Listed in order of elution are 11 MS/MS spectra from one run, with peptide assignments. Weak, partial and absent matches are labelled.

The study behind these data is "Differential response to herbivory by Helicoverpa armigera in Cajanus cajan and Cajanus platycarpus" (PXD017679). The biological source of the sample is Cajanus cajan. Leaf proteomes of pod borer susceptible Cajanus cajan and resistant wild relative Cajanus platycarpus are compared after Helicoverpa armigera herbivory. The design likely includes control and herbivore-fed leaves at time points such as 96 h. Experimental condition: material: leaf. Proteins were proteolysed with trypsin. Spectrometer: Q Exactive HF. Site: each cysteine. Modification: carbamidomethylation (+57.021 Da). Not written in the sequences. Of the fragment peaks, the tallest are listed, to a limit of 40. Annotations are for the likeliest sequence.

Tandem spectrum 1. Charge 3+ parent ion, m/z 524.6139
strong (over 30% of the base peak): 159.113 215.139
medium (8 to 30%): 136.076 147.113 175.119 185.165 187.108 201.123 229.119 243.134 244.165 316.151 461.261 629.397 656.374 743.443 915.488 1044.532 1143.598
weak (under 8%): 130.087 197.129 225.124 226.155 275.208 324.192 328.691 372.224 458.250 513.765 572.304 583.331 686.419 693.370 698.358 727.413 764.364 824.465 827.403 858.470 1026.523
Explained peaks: y1 = 147.113, y2 = 275.208, y6 = 629.397, y7 = 686.419, y8 = 743.443, y8^2 = 372.224, y9 = 858.470, y10 = 915.488, y10^2 = 458.250, y11 = 1044.532, y12 = 1143.598, y12^2 = 572.304, y14^2 = 693.370, b2 = 187.108, b3 = 316.151, y1-NH3 = 130.087, y11-H2O = 1026.523, y11-H2O^2 = 513.765, a2 = 159.113, SI internal = 201.123, EI-CO internal = 215.139, EI-H2O internal = 225.124, VE internal = 229.119, EI internal = 243.134
Suggested sequence: SVEIVEGN[Deamidated]GGPGSIKK 0.99
Mods: deamidation on N8 | Residues whose order the peaks leave open: S1-V2, P11-I14

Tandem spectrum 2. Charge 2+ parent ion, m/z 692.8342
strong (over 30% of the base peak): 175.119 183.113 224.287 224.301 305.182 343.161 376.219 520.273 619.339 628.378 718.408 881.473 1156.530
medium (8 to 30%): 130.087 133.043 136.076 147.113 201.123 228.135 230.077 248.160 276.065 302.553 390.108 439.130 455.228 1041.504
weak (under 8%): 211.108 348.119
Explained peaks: y1 = 147.113, y2 = 248.160, y3 = 305.182, y4 = 376.219, y6 = 520.273, y7 = 619.339, y8 = 718.408, y9 = 881.473, y10 = 1041.504, y11 = 1156.530, b2 = 228.135, b3 = 343.161, y1-NH3 = 130.087, b2-NH3 = 211.108, ND internal = 230.077, DC internal = 276.065, NDC internal = 390.108, DCY internal = 439.130, imm. C(cam) = 133.043, imm. Y = 136.076
Suggested sequence: LNDCYVVGSAGTK via the M+1 peak 0.99
Mods: only the fixed ones | Residues whose order the peaks leave open: L1-N2, G8-S9

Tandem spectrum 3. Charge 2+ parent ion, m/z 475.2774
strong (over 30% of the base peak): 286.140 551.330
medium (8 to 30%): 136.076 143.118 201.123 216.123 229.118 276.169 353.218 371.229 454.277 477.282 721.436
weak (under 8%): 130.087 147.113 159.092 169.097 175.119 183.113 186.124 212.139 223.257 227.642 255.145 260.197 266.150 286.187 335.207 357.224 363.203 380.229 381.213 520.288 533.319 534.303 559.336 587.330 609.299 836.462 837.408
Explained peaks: y2 = 286.187, y3 = 357.224, y4 = 454.277, y4^2 = 227.642, y5 = 551.330, y5^2 = 276.169, y7 = 721.436, y8 = 836.462, b2 = 229.118, b3 = 286.140, y5-NH3 = 534.303, b4-H2O = 381.213, a2 = 201.123, PA internal = 169.097, PPA internal = 266.150, PPAP internal = 363.203
Suggested sequence: LDGIPPAPR[Methyl] 0.50

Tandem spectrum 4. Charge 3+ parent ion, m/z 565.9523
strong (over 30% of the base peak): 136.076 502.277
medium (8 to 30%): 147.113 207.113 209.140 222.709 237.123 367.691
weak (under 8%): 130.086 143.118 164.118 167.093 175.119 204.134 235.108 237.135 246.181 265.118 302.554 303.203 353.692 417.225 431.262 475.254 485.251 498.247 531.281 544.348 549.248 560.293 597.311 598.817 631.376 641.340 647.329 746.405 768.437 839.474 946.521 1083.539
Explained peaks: y1 = 147.113, y2 = 204.134, y3 = 303.203, y5 = 431.262, y6 = 544.348, y7 = 631.376, y8 = 768.437, y9 = 839.474, y11 = 1083.539, y12^2 = 598.817, b2 = 235.108, y1-NH3 = 130.086, a2 = 207.113, imm. Y = 136.076
Suggested sequence: AYTYLDEAHSIGAVGK via the M+1 peak 0.99
Mods: none | Residues whose order the peaks leave open: A1-Y2, T3-Y4, D6-E7, G12-A13

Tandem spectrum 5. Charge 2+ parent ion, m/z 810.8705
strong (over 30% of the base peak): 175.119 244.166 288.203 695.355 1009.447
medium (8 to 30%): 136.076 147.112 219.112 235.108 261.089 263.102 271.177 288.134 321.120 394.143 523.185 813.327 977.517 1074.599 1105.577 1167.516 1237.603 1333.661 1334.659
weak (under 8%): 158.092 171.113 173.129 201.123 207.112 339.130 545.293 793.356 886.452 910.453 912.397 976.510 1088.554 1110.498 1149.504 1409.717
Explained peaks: y1 = 175.119, y7 = 813.327, y8 = 912.397, y9 = 1009.447, y10 = 1110.498, y11 = 1167.516, b2 = 219.112, y1-NH3 = 158.092, y11-H2O = 1149.504, b3-H2O = 288.134, imm. Y = 136.076
Suggested sequence: FASFGTPVGSCGNYR via the M+1 peak 0.99
Mods: only the fixed ones | Residues whose order the peaks leave open: F1-A2, S3-F4, G9-Y14

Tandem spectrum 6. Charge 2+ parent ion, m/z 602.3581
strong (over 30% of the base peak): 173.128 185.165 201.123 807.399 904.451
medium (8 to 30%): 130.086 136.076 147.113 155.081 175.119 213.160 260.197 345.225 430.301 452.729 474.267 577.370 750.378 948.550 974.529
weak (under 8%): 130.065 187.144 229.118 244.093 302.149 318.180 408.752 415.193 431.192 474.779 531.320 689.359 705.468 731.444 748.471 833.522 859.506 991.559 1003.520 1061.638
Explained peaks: none
Suggested sequence: not identified

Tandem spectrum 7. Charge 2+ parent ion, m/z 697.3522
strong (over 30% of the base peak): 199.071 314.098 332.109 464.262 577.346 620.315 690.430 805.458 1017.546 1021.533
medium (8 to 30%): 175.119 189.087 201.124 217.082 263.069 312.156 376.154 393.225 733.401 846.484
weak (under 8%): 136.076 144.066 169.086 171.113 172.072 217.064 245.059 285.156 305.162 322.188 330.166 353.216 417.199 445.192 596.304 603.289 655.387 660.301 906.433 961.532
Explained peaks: y1 = 175.119, y2 = 322.188, y5 = 620.315, y6 = 733.401, y7 = 846.484, y9 = 1017.546, b2 = 263.069, b3 = 376.154, b6 = 660.301, y2-NH3 = 305.162, y5-NH3 = 603.289, b2-CH4SO = 199.071, b2-H2O = 245.059, b3-CH4SO = 312.156, b6-CH4SO = 596.304, LGN internal = 285.156
Suggested sequence: M[Oxidation]DLGNLIPSNFR via the M+1 peak 0.99
Mods: oxidation on M1 | Residues whose order the peaks leave open: M1-D2, G4-N5, P8-N10

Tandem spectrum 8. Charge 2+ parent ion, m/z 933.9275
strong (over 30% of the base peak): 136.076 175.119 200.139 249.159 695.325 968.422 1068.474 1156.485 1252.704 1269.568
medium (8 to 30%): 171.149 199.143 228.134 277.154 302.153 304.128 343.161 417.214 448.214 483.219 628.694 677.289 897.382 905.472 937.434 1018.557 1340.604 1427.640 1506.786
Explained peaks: y1 = 175.119, y5 = 695.325, y7 = 897.382, y8 = 968.422, y10 = 1156.485, y11 = 1269.568, y12 = 1340.604, y13 = 1427.640, b2 = 277.154, a2 = 249.159, IGM internal = 302.153, imm. Y = 136.076
Suggested sequence: YLYSAIGMASN[Deamidated]GWYNR 0.95
Mods: deamidation on N11 | Residues whose order the peaks leave open: Y1-L2, G7-M8, S10-N11, G12-N15

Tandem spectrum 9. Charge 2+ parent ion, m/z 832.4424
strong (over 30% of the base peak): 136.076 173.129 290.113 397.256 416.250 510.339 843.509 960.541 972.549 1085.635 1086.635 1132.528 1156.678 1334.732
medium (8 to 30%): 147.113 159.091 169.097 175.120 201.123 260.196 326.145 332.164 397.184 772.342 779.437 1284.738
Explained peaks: y1 = 147.113, y2 = 260.196, y3 = 397.256, y4 = 510.339, y7 = 843.509, y8 = 972.549, y9 = 1085.635, y10 = 1156.678, y12 = 1284.738, b3-H2O = 290.113, imm. Y = 136.076, y9 iso1 = 1086.635
Suggested sequence: YSGAGAAIEYAVLHLK via the M+1 peak 0.90
Mods: none | Residues whose order the peaks leave open: Y1-A4, G5-A6, Y10-V12

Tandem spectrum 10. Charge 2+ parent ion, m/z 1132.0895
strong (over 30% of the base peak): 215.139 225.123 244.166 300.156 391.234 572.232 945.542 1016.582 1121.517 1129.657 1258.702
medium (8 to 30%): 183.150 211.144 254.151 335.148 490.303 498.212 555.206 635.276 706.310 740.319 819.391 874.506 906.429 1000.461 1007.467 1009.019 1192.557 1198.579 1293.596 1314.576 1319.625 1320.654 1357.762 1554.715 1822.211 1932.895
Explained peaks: y2 = 244.166, y3 = 391.234, y4 = 490.303, y8 = 874.506, y9 = 945.542, y10 = 1016.582, y11 = 1129.657, y12 = 1258.702, y13 = 1357.762, PSGSNE internal = 572.232
Suggested sequence: VFPSGSNESVEIAAGDLVVFPK via the M+1 peak 0.90
Mods: none | Residues whose order the peaks leave open: V1-S9, G15-V18, P21-K22

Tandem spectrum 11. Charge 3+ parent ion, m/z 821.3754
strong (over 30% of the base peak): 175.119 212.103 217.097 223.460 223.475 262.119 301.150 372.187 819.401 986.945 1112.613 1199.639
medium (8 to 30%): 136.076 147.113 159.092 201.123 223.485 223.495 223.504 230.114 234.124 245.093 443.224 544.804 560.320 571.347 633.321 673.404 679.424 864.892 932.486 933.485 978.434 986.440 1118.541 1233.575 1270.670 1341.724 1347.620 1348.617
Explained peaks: y1 = 175.119, y5 = 633.321, y6 = 819.401, y7 = 932.486, y9 = 1118.541, y10 = 1233.575, y11 = 1347.620, y16^2 = 986.440, b2 = 262.119, b2-NH3 = 245.093, a2 = 234.124, imm. W = 159.092, y7 iso1 = 933.485, y16^2 iso1 = 986.945, y11 iso1 = 1348.617
Suggested sequence: FNLDPFNEHNDADLWESLER via the M+1 peak 0.90
Mods: none | Residues whose order the peaks leave open: F1-N2, L3-D4, P5-H9, A12-D13, E16-E19